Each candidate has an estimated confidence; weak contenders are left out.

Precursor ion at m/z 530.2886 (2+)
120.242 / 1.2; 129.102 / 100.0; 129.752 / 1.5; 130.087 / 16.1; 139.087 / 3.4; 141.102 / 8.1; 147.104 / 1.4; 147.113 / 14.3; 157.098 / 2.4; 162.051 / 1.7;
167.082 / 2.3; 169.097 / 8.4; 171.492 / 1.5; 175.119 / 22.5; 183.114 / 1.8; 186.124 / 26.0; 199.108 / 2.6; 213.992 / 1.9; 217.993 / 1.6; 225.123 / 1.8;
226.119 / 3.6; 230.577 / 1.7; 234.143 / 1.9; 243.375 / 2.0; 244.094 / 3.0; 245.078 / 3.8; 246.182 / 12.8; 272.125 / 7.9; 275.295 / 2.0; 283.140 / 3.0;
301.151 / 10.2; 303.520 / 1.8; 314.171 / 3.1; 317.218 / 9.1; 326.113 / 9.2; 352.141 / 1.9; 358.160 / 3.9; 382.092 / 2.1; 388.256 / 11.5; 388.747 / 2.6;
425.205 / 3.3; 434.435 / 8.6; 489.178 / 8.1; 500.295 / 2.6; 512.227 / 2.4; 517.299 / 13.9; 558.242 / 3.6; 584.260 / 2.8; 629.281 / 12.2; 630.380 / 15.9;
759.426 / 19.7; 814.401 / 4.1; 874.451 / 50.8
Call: GKDEIEAAVK
Assignment confidence: 99%
Formula: C45H78N12O17 | Precursor mass error: +1.8 ppm | Observed mass: 1058.563 Da
Fragment annotation: 129.102 y1-H2O+, 130.087 y1-NH3+, 147.113 y1+, 169.097 b2-NH3+, 186.124 b2+, 245.078 internal-DE, 246.182 y2+, 272.125 internal-EAA, 283.140 b3-H2O+, 301.151 b3+, 314.171 internal-IEA, 317.218 y3+, 358.160 internal-DEI, 388.256 y4+, 517.299 y5+, 630.380 y6+, 759.426 y7+, 814.401 b8+, 874.451 y8+

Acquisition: Species of origin: Homo sapiens. MS2 fragmentation method: HCD.